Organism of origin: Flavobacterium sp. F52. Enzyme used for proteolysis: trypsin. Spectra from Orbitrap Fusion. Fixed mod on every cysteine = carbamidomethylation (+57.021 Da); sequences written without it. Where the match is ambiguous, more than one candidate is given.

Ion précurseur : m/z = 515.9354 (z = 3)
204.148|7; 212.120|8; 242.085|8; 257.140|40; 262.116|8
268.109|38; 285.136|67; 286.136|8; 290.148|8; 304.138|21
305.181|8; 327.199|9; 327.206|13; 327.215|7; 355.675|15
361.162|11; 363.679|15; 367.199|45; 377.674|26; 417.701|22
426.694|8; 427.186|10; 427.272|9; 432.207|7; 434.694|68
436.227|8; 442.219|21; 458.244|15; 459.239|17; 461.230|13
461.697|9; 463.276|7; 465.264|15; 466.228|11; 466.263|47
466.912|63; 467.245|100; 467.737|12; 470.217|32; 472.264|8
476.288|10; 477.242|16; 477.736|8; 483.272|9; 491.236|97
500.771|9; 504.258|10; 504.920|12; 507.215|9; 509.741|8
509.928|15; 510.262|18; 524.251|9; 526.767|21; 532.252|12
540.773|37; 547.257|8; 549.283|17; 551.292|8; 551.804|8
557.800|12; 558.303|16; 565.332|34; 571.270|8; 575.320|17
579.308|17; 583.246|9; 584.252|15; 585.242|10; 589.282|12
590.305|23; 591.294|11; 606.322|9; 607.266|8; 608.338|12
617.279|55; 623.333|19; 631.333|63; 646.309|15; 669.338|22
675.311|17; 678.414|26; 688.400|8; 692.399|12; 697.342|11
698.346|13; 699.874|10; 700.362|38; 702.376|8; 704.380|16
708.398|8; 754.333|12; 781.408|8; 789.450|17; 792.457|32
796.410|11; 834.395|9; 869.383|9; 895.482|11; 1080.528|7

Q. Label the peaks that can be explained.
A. y3+ +YGK 367.199, y4+ +V 466.263, y5+ +V 565.332, y6+ +L 678.414, y7+ +N 792.457, y8++ +H 465.264, y10++ +NA 557.800, y11++ +F 631.333, y12++ +H 699.874, y12+++ 466.912, b2+ +FH 285.136, b3+ +F 432.207, b5+ +NA 617.279, b6+ +H 754.333, b6++ 377.674, b7++ +N 434.694, b8++ +L 491.236, b9+ +V 1080.528, b9++ 540.773, b10++ +V 590.305, y10-NH3++ 549.283, b9-NH3++ 532.252, a2+ 257.140, a5+ 589.282, precursor-H2O+++ 509.928, precursor-NH3+++ 510.262, int FN 262.116, int NLV 327.199, int AHNL 436.227, y12+++ isotope 467.245, y10++ isotope 558.303

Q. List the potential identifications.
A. FHFNAHNLVVYGK
Est. probability: 99%